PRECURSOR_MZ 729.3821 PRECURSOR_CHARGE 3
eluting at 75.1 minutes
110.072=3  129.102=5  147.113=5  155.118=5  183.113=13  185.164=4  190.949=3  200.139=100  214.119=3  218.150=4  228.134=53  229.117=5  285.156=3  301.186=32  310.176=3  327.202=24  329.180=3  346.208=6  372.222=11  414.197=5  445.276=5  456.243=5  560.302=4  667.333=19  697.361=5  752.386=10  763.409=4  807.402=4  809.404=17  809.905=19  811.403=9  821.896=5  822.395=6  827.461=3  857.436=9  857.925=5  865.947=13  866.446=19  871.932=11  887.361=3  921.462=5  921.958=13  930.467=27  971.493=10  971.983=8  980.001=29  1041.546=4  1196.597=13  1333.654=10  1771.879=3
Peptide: NLVEINGIHGNTINHDVQAK
ID confidence: 99%
Molecular formula: C93H152N30O31; Cleavages seen: 14 of 19; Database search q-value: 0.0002; Protein match: Small ribosomal subunit protein uS5 (rpsE, B9L6L6)
Labelled peaks:
ion	m/z
a2+	200.14
b2+	228.13
y18++	980.00
y17++	930.47
b3+	327.20
y16++ iso1	866.45
y12++	667.33
y15++ iso1	809.91
y15++	809.40
y11+	1196.60
y17-NH3++	921.96
y16++	865.95
y12+	1333.65
y14++	752.39
y18-NH3++	971.49
y7+	811.40
y16-NH3++	857.44
y3+	346.21
b4+	456.24
y1-H2O+	129.10
internal VE	229.12
y4+	445.28
y17-H2O++	921.46
y1+	147.11
y6+	697.36
internal EING	414.20
y2+	218.15
y5+	560.30
y3-NH3+	329.18
imm H	110.07
b3-NH3+	310.18
internal ING	285.16

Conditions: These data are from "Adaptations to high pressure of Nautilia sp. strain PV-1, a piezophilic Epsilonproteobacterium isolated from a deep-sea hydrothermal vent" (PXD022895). Source organism: Nautilia sp. PV-1. Digested with trypsin. Run on Q Exactive HF.